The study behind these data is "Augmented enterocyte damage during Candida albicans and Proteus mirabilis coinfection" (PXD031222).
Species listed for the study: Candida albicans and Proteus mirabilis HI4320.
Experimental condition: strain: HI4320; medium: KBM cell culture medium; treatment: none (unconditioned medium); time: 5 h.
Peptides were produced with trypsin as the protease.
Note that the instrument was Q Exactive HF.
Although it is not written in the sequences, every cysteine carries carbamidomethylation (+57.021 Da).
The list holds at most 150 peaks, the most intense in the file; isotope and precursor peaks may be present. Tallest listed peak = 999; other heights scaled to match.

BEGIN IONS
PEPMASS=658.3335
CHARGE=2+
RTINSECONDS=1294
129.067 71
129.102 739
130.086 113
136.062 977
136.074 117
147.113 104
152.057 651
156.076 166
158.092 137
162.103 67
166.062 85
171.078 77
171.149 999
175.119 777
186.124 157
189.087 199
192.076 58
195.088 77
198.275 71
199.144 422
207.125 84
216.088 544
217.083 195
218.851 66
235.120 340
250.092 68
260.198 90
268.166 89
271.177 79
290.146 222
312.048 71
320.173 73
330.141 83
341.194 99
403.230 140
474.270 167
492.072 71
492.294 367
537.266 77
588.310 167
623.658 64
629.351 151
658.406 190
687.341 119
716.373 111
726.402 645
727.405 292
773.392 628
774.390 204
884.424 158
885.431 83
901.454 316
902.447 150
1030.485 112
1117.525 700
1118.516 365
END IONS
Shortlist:
1) VVSEQGQNAIDR [99%]
Mods: none | Chemical formula: C53H90N18O21 | Calculated monoisotopic mass: 1314.6528 Da | Backbone bonds with an ion: 10 of 11 | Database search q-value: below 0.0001 | From protein: P-type Zn(2+) transporter (ppaA, B4EWZ9) | Organism: Proteus mirabilis | Precursor neutral mass: 1314.652 Da | Order taken from the database: none
Marked peaks:
158.092: y1-17
171.149: a2
175.119: y1
189.087: int SE-28
199.144: b2
217.083: int SE
268.166: b3-18
290.146: y2
403.230: y3
474.270: y4
588.310: y5
716.373: y6
773.392: y7
774.390: y7+i
884.424: y8-17
885.431: y8-17+i
901.454: y8
1030.485: y9
1117.525: y10